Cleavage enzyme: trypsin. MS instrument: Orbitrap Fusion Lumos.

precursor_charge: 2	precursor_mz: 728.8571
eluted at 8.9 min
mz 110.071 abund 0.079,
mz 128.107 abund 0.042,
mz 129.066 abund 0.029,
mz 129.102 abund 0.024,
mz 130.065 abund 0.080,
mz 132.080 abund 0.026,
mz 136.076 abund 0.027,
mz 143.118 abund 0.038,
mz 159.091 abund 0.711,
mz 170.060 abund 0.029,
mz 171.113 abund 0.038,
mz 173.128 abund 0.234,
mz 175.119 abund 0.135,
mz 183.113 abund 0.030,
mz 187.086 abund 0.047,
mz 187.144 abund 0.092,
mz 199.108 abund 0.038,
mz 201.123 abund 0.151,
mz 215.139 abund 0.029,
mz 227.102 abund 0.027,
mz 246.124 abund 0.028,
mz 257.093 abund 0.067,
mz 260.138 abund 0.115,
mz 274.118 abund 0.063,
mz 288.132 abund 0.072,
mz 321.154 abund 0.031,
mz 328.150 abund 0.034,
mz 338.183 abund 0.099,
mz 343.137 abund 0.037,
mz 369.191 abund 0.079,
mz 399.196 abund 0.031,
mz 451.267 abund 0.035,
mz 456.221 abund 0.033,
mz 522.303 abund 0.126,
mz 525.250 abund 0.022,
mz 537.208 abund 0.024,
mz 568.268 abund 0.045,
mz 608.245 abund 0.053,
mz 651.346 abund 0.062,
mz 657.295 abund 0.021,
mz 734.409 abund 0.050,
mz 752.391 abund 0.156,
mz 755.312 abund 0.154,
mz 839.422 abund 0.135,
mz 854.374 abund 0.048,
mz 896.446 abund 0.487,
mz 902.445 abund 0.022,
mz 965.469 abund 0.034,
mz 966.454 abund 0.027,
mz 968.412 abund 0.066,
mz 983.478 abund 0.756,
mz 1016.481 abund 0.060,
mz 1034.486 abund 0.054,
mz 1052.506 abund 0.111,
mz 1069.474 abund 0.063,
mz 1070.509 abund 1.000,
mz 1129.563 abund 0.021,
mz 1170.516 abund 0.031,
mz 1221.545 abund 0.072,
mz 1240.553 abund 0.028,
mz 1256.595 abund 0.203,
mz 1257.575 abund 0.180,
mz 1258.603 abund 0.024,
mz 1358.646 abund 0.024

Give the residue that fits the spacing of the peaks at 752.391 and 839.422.
Difference 87.031, in line with serine (S) (residue mass 87.032).

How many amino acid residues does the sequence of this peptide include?
Residues: 13.

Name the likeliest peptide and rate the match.
VTWSSGSTEAIYR, probability 99%

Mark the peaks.
136.076 is imm. Y, 159.091 is imm. W, 173.128 is a_2, 175.119 is y_1, 183.113 is b_2-H2O, 201.123 is b_2, 246.124 is int(WS-CO), 260.138 is int(TW-CO), 274.118 is int(WS), 288.132 is int(TW), 321.154 is y_2-NH3, 338.183 is y_2, 369.191 is b_3-H2O, 451.267 is y_3, 456.221 is b_4-H2O, 522.303 is y_4, 651.346 is y_5, 752.391 is y_6, 839.422 is y_7, 896.446 is y_8, 965.469 is y_9-H2O, 966.454 is y_9-NH3, 983.478 is y_9, 1052.506 is y_10-H2O, 1070.509 is y_10, 1256.595 is y_11

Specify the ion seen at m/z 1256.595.
For m/z 1256.595, the assignment is y_11: the last 11 residues (WSSGSTEAIYR), charge 1+.

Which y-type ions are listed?
y1, y2, y3, y4, y5, y6, y7, y8, y9, y10 and y11.